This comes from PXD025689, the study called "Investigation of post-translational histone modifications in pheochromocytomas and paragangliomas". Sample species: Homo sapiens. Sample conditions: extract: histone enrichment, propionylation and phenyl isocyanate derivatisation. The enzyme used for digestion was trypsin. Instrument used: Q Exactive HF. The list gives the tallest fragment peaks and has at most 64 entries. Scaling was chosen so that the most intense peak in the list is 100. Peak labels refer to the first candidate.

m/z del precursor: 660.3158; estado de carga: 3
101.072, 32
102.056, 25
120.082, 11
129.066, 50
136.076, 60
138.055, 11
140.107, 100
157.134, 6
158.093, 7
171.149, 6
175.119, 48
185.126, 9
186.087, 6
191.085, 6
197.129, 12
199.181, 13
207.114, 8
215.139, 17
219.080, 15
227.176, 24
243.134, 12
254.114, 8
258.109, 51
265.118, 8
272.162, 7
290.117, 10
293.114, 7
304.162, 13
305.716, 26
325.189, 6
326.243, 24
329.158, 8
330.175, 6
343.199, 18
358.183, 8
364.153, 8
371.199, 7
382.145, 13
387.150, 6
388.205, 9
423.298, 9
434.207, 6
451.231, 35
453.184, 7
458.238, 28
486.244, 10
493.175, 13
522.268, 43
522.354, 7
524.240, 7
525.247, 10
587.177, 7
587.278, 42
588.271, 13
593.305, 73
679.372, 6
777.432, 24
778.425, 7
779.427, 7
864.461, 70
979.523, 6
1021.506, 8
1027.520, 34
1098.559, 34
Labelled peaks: {"a(2)+": 101.07, "immonium E": 102.06, "immonium F": 120.08, "b(2)+": 129.07, "immonium Y": 136.08, "y(1)-NH3+": 158.09, "y(1)+": 175.12, "internal AM(ox)-CO": 191.09, "internal EI-CO": 215.14, "internal AM(ox)": 219.08, "internal EI": 243.13, "b(3)+": 258.11, "internal EY-CO": 265.12, "internal SK(prop)": 272.16, "internal AM(ox)A": 290.12, "internal EY": 293.11, "y(2)+": 304.16, "internal SK(prop)A-H2O": 325.19, "internal SK(prop)A": 343.20, "internal EYA": 364.15, "internal YAM(ox)": 382.15, "y(3)-NH3+": 434.21, "y(3)+": 451.23, "internal YAM(ox)A": 453.18, "y(4)+": 522.27, "y(5)+": 593.31, "y(6)+": 777.43, "y(7)+": 864.46, "y(8)+": 1027.52, "y(9)+": 1098.56}
Best hit: GAEIEYAM(ox)AYSK(prop)AAFER [probable]
Calculated monoisotopic mass: 1977.9142 Da | Matched intensity: 61% | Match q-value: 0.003